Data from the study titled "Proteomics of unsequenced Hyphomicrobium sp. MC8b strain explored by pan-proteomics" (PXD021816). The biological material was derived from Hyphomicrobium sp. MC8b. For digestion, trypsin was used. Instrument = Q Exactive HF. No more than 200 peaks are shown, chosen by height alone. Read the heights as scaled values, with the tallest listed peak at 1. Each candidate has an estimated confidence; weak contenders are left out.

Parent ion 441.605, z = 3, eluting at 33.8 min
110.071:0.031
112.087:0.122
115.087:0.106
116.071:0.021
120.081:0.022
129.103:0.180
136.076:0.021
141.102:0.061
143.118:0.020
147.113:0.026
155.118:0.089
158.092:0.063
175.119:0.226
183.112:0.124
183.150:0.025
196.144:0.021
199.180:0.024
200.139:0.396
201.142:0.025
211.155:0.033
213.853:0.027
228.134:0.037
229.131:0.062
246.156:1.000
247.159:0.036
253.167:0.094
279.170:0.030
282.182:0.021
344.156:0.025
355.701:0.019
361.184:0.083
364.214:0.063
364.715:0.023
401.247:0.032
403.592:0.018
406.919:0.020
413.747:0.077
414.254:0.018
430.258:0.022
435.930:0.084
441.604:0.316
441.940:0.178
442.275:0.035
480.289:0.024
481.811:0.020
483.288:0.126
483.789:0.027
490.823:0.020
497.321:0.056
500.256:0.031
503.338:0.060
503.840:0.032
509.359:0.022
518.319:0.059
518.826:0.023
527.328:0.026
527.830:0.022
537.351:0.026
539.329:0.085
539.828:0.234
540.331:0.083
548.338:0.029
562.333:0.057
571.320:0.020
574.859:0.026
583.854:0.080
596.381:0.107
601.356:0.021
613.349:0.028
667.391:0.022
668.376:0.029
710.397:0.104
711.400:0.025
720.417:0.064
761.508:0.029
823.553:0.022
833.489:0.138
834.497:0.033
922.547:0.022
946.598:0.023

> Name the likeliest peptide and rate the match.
{"NLLRVPLRDAR": "near certain, 99%"}

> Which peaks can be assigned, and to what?
175.119 [y1+], 246.156 [y2+], 361.184 [y3+], 364.214 [y6++], 413.747 [y7++], 548.338 [y9++], 403.592 [y10+++], 228.134 [b2+], 497.321 [b4+], 596.381 [b5+], 481.811 [b8++], 539.329 [b9++], 158.092 [y1-NH3+], 229.131 [y2-NH3+], 344.156 [y3-NH3+], 500.256 [y4-NH3+], 613.349 [y5-NH3+], 710.397 [y6-NH3+], 355.701 [y6-NH3++], 483.288 [y8-NH3++], 539.828 [y9-NH3++], 480.289 [b4-NH3+], 200.139 [a2+], 435.930 [precursor-NH3+++], 441.604 [precursor+++], 112.087 [immonium R-NH3], 201.142 [a2+ iso1], 247.159 [y2+ iso1], 364.715 [y6++ iso1], 441.940 [precursor+++ iso1], 442.275 [precursor+++ iso2], 483.789 [y8-NH3++ iso1], 540.331 [y9-NH3++ iso1], 711.400 [y6-NH3+ iso1]